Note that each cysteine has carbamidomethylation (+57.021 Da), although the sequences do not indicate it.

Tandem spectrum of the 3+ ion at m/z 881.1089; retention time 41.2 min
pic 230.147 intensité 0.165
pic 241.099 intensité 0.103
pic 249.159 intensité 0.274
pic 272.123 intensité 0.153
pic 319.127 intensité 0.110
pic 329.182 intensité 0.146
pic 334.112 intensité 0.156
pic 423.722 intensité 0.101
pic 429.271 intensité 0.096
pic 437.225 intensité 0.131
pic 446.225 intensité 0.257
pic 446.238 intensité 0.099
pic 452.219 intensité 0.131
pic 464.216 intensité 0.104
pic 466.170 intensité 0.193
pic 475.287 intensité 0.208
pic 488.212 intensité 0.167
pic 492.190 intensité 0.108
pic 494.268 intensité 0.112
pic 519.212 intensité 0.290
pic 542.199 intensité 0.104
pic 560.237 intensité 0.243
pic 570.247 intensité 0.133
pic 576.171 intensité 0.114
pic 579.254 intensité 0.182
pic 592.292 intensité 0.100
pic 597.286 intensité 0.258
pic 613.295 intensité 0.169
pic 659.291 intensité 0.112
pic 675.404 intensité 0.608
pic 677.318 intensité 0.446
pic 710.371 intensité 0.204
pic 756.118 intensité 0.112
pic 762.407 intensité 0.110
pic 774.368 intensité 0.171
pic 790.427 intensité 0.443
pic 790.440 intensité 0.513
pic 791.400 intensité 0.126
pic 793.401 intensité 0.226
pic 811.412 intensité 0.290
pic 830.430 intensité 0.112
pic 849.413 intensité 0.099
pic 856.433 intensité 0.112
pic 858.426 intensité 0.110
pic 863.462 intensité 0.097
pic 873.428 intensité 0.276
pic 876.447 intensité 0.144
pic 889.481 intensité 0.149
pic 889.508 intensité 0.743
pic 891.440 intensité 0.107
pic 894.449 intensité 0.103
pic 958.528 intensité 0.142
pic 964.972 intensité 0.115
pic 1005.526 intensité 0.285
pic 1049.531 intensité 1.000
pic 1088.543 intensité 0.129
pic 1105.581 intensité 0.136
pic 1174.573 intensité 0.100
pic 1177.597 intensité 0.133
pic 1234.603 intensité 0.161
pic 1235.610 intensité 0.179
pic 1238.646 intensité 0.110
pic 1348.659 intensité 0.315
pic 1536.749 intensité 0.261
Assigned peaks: 230.147: y(2)-H2O+, 249.159: a(2)+, 272.123: int. GDV, 329.182: int. NIT, 429.271: int. LTLT, 475.287: y(4)+, 560.237: b(5)-H2O+, 659.291: b(6)-H2O+, 675.404: y(6)+, 677.318: b(6)+, 790.427: y(7)+, 873.428: b(8)-H2O+, 889.508: y(8)+, 891.440: b(8)+, 1049.531: y(9)+, 1105.581: b(10)+, 1174.573: y(23)-NH3++, 1177.597: y(11)+, 1234.603: y(12)+, 1235.610: y(12)+ isotope, 1348.659: y(13)+, 1536.749: y(15)+
Peptide matches:
#1 LYEGDVLTLTSTNGGACVDSLNITK (90%)
Formula: C112H185N29O42S; Precursor mass error: +3.6 ppm; Share of listed intensity explained: 49%; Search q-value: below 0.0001; Species: Caulobacter vibrioides; Residues the ladder does not order: L1-V6, L7-T8, L9-T10, S11-T12, G15-A16, S20-L21, N22-K25

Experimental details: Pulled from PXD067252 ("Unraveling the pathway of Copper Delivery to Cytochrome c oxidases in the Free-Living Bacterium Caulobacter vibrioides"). The sample was prepared from Caulobacter vibrioides NA1000. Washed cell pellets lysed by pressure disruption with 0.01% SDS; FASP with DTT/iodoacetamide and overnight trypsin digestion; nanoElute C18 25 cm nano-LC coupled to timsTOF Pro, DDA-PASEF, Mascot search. Conditions of this sample: strain: NA1000; material: whole cells. Protease: trypsin. The data come from timsTOF Pro.